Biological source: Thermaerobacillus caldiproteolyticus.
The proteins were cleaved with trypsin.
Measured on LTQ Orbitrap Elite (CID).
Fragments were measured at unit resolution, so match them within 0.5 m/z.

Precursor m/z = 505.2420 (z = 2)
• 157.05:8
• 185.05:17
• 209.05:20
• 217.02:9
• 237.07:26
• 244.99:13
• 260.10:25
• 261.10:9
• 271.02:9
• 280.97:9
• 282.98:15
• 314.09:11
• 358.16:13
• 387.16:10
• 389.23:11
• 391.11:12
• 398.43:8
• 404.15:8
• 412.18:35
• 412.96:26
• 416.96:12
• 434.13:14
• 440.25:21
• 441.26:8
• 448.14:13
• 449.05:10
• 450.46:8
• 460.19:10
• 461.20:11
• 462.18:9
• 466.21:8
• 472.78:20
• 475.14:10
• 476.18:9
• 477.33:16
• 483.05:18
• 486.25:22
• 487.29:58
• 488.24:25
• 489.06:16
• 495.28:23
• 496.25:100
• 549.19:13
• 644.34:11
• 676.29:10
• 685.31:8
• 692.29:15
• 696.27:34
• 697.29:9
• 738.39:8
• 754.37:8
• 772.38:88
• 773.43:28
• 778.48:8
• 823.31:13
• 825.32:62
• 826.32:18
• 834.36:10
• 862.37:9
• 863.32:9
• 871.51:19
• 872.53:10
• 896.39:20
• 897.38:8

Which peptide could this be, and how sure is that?
- IAEFC(cam)QNK: 99%

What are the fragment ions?
389.23: y3; 549.19: y4; 696.27: y5; 825.32: y6; 896.39: y7; 185.05: b2; 314.09: b3; 461.20: b4; 863.32: b7; 157.05: a2; 496.25: precursor-H2O++; 697.29: y5 M+1; 826.32: y6 M+1; 897.38: y7 M+1